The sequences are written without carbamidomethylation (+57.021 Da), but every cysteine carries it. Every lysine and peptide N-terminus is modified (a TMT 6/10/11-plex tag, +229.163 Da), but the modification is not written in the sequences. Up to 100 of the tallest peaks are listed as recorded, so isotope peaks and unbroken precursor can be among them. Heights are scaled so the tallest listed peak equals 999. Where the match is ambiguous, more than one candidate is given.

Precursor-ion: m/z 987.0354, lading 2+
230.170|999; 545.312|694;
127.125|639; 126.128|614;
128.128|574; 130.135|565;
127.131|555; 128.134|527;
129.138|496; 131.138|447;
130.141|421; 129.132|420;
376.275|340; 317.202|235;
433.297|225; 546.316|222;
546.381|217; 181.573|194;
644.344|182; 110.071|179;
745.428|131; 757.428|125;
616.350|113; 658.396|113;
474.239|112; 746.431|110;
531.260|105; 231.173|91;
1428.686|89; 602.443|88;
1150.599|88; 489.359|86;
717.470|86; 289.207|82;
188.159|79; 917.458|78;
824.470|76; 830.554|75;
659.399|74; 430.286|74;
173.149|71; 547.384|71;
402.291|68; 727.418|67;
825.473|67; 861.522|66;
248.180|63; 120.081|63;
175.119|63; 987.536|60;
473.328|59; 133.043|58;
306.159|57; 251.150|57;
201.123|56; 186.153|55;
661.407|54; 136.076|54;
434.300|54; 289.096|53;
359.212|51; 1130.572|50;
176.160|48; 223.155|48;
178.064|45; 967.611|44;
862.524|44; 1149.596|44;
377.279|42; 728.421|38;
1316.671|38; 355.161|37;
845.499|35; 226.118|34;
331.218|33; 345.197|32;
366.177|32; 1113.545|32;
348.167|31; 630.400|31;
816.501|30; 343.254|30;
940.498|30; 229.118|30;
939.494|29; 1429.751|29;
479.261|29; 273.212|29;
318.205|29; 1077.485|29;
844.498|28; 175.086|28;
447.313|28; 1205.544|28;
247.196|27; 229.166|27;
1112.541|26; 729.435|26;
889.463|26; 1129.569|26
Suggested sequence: SLDISVW[Trp->Kynurenin]DYDIGK, fairly high, 90%
Modifications: oxidation to kynurenine on W7 | Elemental formula: C84[13C]8H143N17[15N]2O28 | Theoretical neutral mass: 1972.0559 Da | Cleavages seen: 12 of 12 | Organism: Mus musculus | Neutral mass: 1972.056 Da | Stretches of unproven order: none
Identified fragments: tag reporter at 126.128 | tag reporter at 127.125 | tag reporter at 127.131 | tag reporter at 128.128 | tag reporter at 128.134 | tag reporter at 129.132 | tag reporter at 129.138 | tag reporter at 130.135 | tag reporter at 130.141 | tag reporter at 131.138 | imm Y at 136.076 | whole tag at 230.170 | whole tag isotope at 231.173 | a1 at 289.207 | b1 at 317.202 | b1 isotope at 318.205 | y1 at 376.275 | y1 isotope at 377.279 | a2 at 402.291 | b2 at 430.286 | y2 at 433.297 | y2 isotope at 434.300 | b3 at 545.312 | b3 isotope at 546.316 | y3 at 546.381 | y3 isotope at 547.384 | a4 at 630.400 | b4 at 658.396 | b4 isotope at 659.399 | y4 at 661.407 | b5-H2O at 727.418 | b5-H2O isotope at 728.421 | b5 at 745.428 | b5 isotope at 746.431 | a6 at 816.501 | y5 at 824.470 | y5 isotope at 825.473 | b6 at 844.498 | y6 at 939.494 | y6 isotope at 940.498 | y7-NH3 at 1112.541 | y7-NH3 isotope at 1113.545 | y7 at 1129.569 | b8 at 1149.596

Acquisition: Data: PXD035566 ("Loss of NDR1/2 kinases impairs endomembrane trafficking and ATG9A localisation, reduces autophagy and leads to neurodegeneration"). Species: Mus musculus. Experimental condition: strain: C57BL/6J background; material: hippocampus; time: postnatal day 20; extract: total proteome (phospho-enrichment flow-through), high-pH reversed-phase fraction; tmt mix: 5 control and 5 Ndr1/2 double knockout hippocampi; fraction: high-pH fraction 4. The protein sample was treated with trypsin for digestion. Instrument: Orbitrap Eclipse (fragmentation by HCD).